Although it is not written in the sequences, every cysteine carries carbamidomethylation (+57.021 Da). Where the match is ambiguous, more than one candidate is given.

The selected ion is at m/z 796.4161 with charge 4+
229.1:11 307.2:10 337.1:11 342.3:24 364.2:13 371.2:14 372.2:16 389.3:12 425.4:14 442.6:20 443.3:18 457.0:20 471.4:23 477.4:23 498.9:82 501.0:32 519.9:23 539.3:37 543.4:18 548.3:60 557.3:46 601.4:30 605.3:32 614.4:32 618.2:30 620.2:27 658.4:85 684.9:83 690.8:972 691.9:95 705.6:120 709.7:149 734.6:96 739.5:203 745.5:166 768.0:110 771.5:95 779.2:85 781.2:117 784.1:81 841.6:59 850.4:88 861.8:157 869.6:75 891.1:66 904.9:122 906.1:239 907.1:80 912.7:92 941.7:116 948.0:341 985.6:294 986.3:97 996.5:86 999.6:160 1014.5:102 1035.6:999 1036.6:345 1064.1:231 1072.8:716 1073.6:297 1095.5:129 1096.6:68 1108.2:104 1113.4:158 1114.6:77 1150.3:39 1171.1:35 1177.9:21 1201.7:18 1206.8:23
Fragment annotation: 342.3: b3 | 471.4: b4 | 539.3: y4-H2O | 557.3: y4 | 601.4: y10++ | 658.4: y5 | 709.7: y17+++ | 771.5: y6 | 779.2: y12++ | 861.8: y22+++ | 904.9: y23+++ | 948.0: y24+++ | 985.6: y25+++ | 996.5: y8-NH3 | 1064.1: y17++ | 1113.4: y18++ | 1150.3: b20++ | 1206.8: b21++
Interpretation: DLLEEGKATVPCLAEK(+114.04)LTSELITHICK
Chance of being right: 80%
Measured neutral mass: 3181.635 Da

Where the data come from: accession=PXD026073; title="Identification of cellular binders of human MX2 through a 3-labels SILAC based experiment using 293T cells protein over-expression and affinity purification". organism=Homo sapiens. The sample: strain: 293T; material: cell lysate; extract: streptavidin affinity purification. The proteins underwent trypsin digestion. The instrument was LTQ Orbitrap Velos. MS2 resolution: low (0.5 m/z tolerance).